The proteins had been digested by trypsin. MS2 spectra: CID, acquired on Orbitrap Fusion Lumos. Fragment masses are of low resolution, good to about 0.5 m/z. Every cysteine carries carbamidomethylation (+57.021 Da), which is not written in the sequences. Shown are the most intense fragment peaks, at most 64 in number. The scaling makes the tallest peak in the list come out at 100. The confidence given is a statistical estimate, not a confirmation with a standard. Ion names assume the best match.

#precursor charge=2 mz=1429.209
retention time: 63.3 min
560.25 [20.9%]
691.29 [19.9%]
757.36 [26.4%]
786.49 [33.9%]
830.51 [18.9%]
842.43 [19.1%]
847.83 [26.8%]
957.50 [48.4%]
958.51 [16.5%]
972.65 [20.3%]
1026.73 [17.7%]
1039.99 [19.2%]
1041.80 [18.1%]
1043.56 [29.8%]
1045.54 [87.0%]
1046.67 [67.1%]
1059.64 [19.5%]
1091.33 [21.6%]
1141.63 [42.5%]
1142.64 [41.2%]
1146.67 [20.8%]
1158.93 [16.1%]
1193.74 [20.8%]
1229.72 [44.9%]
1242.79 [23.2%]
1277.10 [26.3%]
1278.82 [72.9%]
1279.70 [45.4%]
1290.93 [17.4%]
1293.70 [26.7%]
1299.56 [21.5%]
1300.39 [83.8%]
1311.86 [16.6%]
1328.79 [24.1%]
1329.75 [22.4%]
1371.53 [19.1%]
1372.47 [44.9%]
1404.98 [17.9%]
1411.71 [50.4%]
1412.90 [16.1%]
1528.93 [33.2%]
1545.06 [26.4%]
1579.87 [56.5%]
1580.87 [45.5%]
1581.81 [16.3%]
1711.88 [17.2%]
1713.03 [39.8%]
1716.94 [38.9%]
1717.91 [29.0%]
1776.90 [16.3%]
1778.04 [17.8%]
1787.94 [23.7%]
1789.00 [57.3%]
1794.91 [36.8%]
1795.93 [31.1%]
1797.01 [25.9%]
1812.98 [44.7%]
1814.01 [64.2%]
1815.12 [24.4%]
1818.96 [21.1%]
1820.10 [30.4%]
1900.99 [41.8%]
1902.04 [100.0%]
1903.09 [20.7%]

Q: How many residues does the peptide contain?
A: 28 residues long.

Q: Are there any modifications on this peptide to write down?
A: No modification to report.

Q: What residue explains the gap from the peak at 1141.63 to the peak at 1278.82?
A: Measured gap 137.19 versus residue mass 137.06: a match to histidine (H).

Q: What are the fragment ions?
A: {"y11": 1045.54, "b12": 1278.82, "y11 iso1": 1046.67, "y16": 1579.87, "b9": 957.50, "y16 iso1": 1580.87, "b12 iso1": 1279.70, "b17": 1812.98, "b11": 1141.63, "y19": 1900.99, "y17": 1716.94, "b17-H2O": 1794.91, "b17-H2O iso1": 1795.93, "y17 iso1": 1717.91, "y13": 1293.70, "y18": 1787.94, "y6": 560.25, "y24++": 1193.74, "y12": 1146.67, "y7": 691.29, "b8": 842.43, "b16": 1711.88, "b9 iso1": 958.51}

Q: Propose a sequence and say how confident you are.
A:
  DKVEAEVADLAHGTQFTPASVMGGADIK [confident]

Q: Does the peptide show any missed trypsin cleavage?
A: 1 missed: after K2.